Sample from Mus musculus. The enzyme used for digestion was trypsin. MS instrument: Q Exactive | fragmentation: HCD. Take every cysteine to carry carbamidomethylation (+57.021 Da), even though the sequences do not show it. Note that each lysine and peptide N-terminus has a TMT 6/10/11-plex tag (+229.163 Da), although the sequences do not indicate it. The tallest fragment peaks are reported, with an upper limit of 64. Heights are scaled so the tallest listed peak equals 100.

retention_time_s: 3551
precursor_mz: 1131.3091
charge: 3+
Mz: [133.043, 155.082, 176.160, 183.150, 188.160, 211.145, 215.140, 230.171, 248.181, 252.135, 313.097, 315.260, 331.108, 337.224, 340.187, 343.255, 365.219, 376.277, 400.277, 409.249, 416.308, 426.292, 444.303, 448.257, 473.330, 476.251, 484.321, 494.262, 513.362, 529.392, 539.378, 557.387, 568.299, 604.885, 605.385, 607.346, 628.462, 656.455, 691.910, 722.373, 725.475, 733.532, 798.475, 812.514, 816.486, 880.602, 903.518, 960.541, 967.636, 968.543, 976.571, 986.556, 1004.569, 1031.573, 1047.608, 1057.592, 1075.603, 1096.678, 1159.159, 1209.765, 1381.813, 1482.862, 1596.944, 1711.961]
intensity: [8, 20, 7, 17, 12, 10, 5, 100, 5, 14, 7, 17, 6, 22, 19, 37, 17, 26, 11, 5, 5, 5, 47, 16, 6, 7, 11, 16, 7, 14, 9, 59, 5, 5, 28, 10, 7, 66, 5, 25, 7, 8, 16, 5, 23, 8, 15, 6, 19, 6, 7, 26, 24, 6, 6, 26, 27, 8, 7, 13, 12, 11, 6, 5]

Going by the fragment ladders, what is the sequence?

Precursor: m/z 1131.3091; charge: 3+; neutral mass: 3390.905 Da.

y ladder (C-terminus first), start = water + proton (19.018):
y1 376.277: +357.259 = K(+229.16)
y2 733.532: +357.255 = K(+229.16)
y3 880.602: +147.070 = F
y4 967.636: +87.034 = S
y5 1096.678: +129.042 = E
y6 1209.765: +113.087 = L/I
y8 1381.813: +172.048 = a mass that would fit D + G
y9 1482.862: +101.049 = T
End of the y ladder to MH+: 1909.05 = an unread stretch

b series from the N-terminal end, starting value H+ (1.007):
b1 343.255: +342.248 = L/I with the terminal +229.16
b2 444.303: +101.048 = T
b3 557.387: +113.084 = L/I
b4 656.455: +99.068 = V
b5 816.486: +160.031 = C(+57.02)
b6 903.518: +87.032 = S
b7 1004.569: +101.051 = T
b8 1075.603: +71.034 = A

From b 1075.603, y 1482.862 and the neutral mass: 834.46 = an unread stretch

Result: LTLVCSTA{834.46}T{172.048}LESFKK, incomplete where a mass is shown. L stands for leucine or isoleucine, which have the same mass.

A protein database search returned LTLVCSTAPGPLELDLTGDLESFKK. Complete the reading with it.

Gap 834.46 -> PGPLELDL (834.449)
Gap 172.048 -> GD (172.048)
The whole peptide comes to 3390.893 Da, against 3390.905 measured.

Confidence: confident
Peaks accounted for:
tag ion 230.171
b4 656.455
b3 557.387
b2 444.303
b1 343.255
y6 2+ 605.385
b8 1075.603
b7-H2O 986.556
b8-H2O 1057.592
y1 376.277
b7 1004.569
b5 816.486
int(PG) 155.082
y4 967.636
int(PLE) 340.187
int(PL-CO) 183.150
int(PGPL) 365.219
a1 315.260
y10 2+ 798.475
int(PGPLE) 494.262
b6 903.518
int(PGP) 252.135
a3 529.392
y6 1209.765
y8 1381.813
y9 1482.862
y4 2+ 484.321
int(PGPLEL) 607.346
int(PL) 211.145
b3-H2O 539.378
y2 733.532
y3 880.602
y5 1096.678
imm C(cam) 133.043
y17 2+ 1159.159
a7 976.571
a4 628.462
y13-NH3 2+ 968.543
a8 1047.608
a2 416.308
b2-H2O 426.292
int(PLELD) 568.299
int(TL) 215.140